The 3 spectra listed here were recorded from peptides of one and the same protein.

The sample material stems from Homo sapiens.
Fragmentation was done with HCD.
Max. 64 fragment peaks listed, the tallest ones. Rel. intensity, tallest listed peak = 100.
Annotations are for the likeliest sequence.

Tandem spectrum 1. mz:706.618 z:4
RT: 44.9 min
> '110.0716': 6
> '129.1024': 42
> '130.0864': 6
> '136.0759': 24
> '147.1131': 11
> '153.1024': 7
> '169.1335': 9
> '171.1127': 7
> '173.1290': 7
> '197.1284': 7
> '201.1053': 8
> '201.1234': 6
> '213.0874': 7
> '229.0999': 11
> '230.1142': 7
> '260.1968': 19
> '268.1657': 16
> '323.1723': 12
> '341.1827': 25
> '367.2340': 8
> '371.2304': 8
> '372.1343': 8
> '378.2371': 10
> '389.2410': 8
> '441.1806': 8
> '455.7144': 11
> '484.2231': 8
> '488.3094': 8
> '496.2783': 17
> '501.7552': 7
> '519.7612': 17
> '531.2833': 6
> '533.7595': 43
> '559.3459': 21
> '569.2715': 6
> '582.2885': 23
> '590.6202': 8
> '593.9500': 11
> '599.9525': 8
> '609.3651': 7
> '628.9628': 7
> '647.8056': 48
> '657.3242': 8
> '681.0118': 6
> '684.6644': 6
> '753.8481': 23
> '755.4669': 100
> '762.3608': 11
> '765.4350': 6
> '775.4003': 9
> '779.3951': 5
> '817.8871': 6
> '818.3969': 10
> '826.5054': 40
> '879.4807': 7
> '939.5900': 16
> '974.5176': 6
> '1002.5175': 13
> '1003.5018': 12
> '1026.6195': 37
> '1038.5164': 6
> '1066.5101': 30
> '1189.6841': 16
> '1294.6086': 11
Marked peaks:
110.0716,immonium H
129.1024,y1-H2O
130.0864,y1-NH3
136.0759,immonium Y
147.1131,y1
169.1335,int VP-CO
171.1127,int LG
173.1290,int SL-CO
197.1284,int VP
201.1053,int PM-CO
201.1234,int SL
213.0874,int PD
229.0999,int PM
260.1968,y2
268.1657,int APV
341.1827,int PDK
367.2340,int PVAV
371.2304,y3-H2O
372.1343,b3
378.2371,y7++
389.2410,y3
441.1806,int PMPD
455.7144,b8++
484.2231,b9++
488.3094,y4
496.2783,int PVAVE
533.7595,b10++
559.3459,y5
582.2885,b11++
599.9525,b16+++
609.3651,int PVAVEL
628.9628,b17+++
647.8056,b12++
753.8481,b14++
755.4669,y7
765.4350,y14++
779.3951,b22+++
817.8871,b15++
826.5054,y8
879.4807,y16++
939.5900,y9
1002.5175,b10-CH4SO
1026.6195,y10
1038.5164,a10
1066.5101,b10
1189.6841,y11
1294.6086,b12
Top hit: M(ox)SHLGRPDGVPMPDKYSLAPVAVELK
ID confidence: 99%

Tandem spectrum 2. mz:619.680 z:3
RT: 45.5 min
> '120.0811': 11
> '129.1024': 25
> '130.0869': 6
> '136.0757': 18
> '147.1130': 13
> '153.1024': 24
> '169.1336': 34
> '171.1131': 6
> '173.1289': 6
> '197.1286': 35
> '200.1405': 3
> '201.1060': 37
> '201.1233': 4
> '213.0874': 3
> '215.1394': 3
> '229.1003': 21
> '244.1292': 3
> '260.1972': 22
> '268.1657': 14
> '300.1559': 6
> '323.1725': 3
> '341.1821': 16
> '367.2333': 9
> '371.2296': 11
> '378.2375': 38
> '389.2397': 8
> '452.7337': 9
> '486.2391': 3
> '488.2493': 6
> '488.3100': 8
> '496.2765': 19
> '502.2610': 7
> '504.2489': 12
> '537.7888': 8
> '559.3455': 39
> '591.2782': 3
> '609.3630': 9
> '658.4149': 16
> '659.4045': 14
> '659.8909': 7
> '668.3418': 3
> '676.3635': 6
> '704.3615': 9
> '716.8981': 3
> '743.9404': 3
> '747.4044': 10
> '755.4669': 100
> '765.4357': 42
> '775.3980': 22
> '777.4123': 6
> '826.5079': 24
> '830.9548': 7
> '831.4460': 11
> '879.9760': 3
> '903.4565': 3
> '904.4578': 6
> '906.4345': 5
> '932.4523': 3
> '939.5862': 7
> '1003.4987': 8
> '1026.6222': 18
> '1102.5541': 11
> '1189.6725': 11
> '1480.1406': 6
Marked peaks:
129.1024,y1-H2O
130.0869,y1-NH3
136.0757,immonium Y
147.1130,y1
169.1336,a2
171.1131,int VA
173.1289,int SL-CO
197.1286,b2
201.1060,int PM-CO
201.1233,int SL
213.0874,int PD
229.1003,int PM
244.1292,int DK
260.1972,y2
268.1657,int APV
300.1559,int AVE
341.1821,int PDK
367.2333,int PVAV
371.2296,y3-H2O
378.2375,y7++
389.2397,y3
488.3100,y4
496.2765,int PVAVE
504.2489,int PDKY
559.3455,y5
591.2782,int PDKYS
609.3630,int PVAVEL
658.4149,y6
668.3418,b6
676.3635,b13-H2O++
704.3615,int PDKYSL
755.4669,y7
765.4357,y14++
826.5079,y8
830.9548,y15++
939.5862,y9
1026.6222,y10
1102.5541,b10
1189.6725,y11
Top hit: VPMPDKYSLAPVAVELK
ID confidence: 99%

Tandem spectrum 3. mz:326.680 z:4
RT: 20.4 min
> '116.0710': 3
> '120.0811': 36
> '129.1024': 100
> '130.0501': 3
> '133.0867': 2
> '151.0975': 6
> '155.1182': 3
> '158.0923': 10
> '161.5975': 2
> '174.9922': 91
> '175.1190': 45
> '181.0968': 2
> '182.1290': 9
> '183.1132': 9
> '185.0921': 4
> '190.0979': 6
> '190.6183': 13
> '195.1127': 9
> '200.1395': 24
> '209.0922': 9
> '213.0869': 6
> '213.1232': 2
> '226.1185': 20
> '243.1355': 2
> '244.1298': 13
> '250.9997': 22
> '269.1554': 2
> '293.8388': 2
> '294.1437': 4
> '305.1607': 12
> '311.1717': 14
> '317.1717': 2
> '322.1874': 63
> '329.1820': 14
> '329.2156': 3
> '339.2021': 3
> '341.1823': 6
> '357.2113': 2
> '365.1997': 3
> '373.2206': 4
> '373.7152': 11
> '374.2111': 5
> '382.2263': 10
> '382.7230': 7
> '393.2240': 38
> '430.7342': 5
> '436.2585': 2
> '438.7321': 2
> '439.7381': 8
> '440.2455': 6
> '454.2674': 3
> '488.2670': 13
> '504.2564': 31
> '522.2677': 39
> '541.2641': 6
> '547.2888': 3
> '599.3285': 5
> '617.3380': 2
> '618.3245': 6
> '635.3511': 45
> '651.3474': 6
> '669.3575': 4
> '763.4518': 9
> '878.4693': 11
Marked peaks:
120.0811,immonium F
158.0923,y1-NH3
161.5975,y2++
175.1190,y1
182.1290,b2-H2O
183.1132,b2-NH3
185.0921,int PD-CO
200.1395,b2
213.0869,int PD
243.1355,int IE
244.1298,int DK
305.1607,y2-NH3
311.1717,b3-H2O
322.1874,y2
329.1820,b3
341.1823,int PDK
357.2113,int DKI
373.2206,y6-H2O++
373.7152,y6-NH3++
382.2263,y6++
382.7230,b7-H2O++
393.2240,y3
430.7342,y7-H2O++
439.7381,y7++
454.2674,int PDKI
488.2670,y8++
504.2564,y4-H2O
522.2677,y4
541.2641,b5
617.3380,y5-H2O
618.3245,y5-NH3
635.3511,y5
651.3474,b6-H2O
669.3575,b6
763.4518,y6
878.4693,y7
Top hit: KAEPDKIEAFR
ID confidence: 99%

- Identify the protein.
  Phosphoglycerate kinase 2 (PGK2, P07205).

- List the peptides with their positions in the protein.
  MSHLGRPDGVPMPDKYSLAPVAVELK (61-86), VPMPDKYSLAPVAVELK (70-86), KAEPDKIEAFR (141-151).

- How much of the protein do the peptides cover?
  Residues covered: 37; residues in the protein: 417; coverage: 9%.